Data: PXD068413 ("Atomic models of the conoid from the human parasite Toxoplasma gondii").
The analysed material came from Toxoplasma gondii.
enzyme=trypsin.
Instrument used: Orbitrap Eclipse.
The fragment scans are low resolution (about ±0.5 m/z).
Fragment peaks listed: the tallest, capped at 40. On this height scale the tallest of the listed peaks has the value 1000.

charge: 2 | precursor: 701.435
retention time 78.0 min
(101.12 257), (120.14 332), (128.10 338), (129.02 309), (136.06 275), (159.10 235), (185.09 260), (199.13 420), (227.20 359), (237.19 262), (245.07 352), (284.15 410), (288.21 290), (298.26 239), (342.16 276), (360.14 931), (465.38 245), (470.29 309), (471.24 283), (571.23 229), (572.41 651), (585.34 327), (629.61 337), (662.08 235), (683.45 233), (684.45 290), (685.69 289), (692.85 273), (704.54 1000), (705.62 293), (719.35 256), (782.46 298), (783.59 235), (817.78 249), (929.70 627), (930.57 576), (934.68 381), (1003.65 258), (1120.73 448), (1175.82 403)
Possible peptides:
1. LLATWIPHPLLK [almost certain]
Mods: none
Monoisotopic mass: 1400.8544 Da
Protein: Flavodoxin domain-containing protein (TGME49_249320, A0A125YFL0)
Protein positions: 568-579
Precursor neutral mass: 1400.855 Da
Residues whose order the peaks leave open: P7-H8, P9-K12
Explained peaks: 159.10 imm(W), 199.13 a2, 227.20 b2, 298.26 b3, 470.29 y4, 585.34 b5, 704.54 y6, 705.62 y6 iso1, 817.78 y7, 1003.65 y8, 1175.82 y10